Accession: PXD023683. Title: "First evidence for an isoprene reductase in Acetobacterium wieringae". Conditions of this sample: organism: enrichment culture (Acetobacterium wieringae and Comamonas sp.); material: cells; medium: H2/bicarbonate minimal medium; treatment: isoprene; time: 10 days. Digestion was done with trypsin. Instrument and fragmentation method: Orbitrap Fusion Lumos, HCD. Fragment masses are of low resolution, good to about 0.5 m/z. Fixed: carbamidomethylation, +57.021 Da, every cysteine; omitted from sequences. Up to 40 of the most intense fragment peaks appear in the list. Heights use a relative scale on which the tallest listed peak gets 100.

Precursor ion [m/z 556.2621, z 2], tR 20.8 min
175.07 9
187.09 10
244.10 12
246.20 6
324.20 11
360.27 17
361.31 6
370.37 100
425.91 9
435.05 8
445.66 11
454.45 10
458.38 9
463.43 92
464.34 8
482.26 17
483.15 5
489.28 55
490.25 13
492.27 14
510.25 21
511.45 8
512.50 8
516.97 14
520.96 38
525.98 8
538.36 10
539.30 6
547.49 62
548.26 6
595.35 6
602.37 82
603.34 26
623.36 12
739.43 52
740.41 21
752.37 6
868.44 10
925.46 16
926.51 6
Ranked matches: {"ADGEHLENAR": "high, 99%"}
Modifications: none; Elemental formula: C44H70N16O18; Intensity explained: 87%; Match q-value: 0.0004
Annotated peaks: y1 175.07, b2 187.09, b3 244.10, y2 246.20, y3 360.27, y3 isotope 361.31, y6^2 370.37, y7-18^2 425.91, y7^2 435.05, y8-18^2 454.45, y8^2 463.43, a5 482.26, y4 489.28, y4 isotope 490.25, b5-18 492.27, b5 510.25, y9^2 520.96, precursor-18^2 547.49, a6 595.35, y5 602.37, y5 isotope 603.34, b6 623.36, y6 739.43, y6 isotope 740.41, b7 752.37, y7 868.44, y8 925.46, y8 isotope 926.51